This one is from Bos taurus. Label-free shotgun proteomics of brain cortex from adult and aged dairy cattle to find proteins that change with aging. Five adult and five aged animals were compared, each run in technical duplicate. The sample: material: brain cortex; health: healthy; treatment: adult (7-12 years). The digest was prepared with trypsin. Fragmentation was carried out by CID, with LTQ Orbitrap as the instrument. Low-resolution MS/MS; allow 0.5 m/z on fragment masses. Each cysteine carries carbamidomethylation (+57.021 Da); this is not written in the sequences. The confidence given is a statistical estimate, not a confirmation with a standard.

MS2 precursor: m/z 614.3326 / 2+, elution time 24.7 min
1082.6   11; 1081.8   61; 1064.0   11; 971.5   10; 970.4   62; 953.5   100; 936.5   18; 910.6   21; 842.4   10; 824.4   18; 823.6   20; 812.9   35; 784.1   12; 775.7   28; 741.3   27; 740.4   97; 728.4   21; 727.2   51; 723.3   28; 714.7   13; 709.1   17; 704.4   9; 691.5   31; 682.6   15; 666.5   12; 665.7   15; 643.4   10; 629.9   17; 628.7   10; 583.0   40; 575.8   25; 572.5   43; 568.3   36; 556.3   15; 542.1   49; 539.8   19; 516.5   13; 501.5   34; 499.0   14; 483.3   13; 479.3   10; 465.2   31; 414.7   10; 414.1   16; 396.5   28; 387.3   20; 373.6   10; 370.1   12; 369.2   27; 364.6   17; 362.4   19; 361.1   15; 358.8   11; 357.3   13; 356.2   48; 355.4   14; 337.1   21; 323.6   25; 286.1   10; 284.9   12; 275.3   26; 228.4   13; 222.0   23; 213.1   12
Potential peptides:
1) KEETPAAPEKK: 0.99
PTMs: none; Calculated mass: 1226.6507 Da; Precursor mass error: -0.0 ppm; Cleavages seen: 8 of 10; Protein match: Neurofilament heavy polypeptide (NEFH, A0AAA9TL86); Organism: Bos taurus
Annotation:
275.3: y2+
501.5: y4+
572.5: y5+
643.4: y6+
740.4: y7+
970.4: y9+
387.3: b3+
727.2: b7+
953.5: b9+
1081.8: b10+
483.3: y4-H2O+
369.2: b3-H2O+
568.3: b5-NH3+
936.5: b9-NH3+
728.4: b7+ M+1
741.3: y7+ M+1
971.5: y9+ M+1
1082.6: b10+ M+1